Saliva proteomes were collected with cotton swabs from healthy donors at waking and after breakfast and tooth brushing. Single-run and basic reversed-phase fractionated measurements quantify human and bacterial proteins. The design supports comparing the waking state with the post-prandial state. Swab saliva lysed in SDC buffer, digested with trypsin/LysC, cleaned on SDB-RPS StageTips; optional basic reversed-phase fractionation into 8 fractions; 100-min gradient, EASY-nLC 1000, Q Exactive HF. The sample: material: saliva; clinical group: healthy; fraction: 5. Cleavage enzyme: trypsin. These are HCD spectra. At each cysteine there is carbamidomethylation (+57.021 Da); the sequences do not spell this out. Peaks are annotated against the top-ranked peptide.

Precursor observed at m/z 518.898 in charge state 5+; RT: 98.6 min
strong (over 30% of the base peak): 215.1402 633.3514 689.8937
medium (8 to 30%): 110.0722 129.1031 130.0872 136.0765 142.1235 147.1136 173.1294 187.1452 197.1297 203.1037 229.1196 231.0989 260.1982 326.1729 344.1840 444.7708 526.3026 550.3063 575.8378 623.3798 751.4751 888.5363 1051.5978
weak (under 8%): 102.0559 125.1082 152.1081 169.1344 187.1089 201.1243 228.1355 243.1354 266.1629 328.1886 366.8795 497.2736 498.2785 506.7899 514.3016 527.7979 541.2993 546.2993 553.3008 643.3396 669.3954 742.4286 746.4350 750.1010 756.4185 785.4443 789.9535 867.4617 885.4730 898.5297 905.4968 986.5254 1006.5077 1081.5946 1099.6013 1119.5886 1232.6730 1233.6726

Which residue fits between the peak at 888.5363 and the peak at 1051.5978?
They sit 163.0615 apart, and that matches tyrosine (Y) (residue mass 163.0633).

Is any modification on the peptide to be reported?
No, there is none to report.

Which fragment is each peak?
147.1136 (y(1)+) | 260.1982 (y(2)+) | 187.1452 (y(3)++) | 623.3798 (y(5)+) | 751.4751 (y(6)+) | 888.5363 (y(7)+) | 444.7708 (y(7)++) | 1051.5978 (y(8)+) | 526.3026 (y(8)++) | 575.8378 (y(9)++) | 633.3514 (y(10)++) | 689.8937 (y(11)++) | 746.4350 (y(12)++) | 789.9535 (y(13)++) | 215.1402 (b(2)+) | 344.1840 (b(3)+) | 785.4443 (b(7)+) | 898.5297 (b(8)+) | 506.7899 (b(9)++) | 1099.6013 (b(10)+) | 550.3063 (b(10)++) | 129.1031 (y(1)-H2O+) | 130.0872 (y(1)-NH3+) | 197.1297 (b(2)-H2O+) | 326.1729 (b(3)-H2O+) | 498.2785 (b(9)-NH3++) | 1081.5946 (b(10)-H2O+) | 541.2993 (b(10)-H2O++) | 173.1294 (internal-SI-CO) | 201.1243 (internal-SI) | 203.1037 (internal-TE-CO) | 228.1355 (internal-LN) | 229.1196 (internal-ID) | 231.0989 (internal-TE) | 243.1354 (internal-EL) | 266.1629 (internal-HK) | 328.1886 (internal-IDV) | 102.0559 (imm(E)) | 110.0722 (imm(H)) | 136.0765 (imm(Y))

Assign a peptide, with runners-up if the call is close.
#1 LTELEKALNSIIDVYHKYSLIK (prob. 99%)

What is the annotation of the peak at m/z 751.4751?
m/z 751.4751 represents y(6)+, namely the last 6 residues (KYSLIK), charge 1+.

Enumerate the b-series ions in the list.
b2, b3, b7, b8, b9 and b10.

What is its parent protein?
Protein S100-A8 (S100A8, P05109), residues 2 to 23.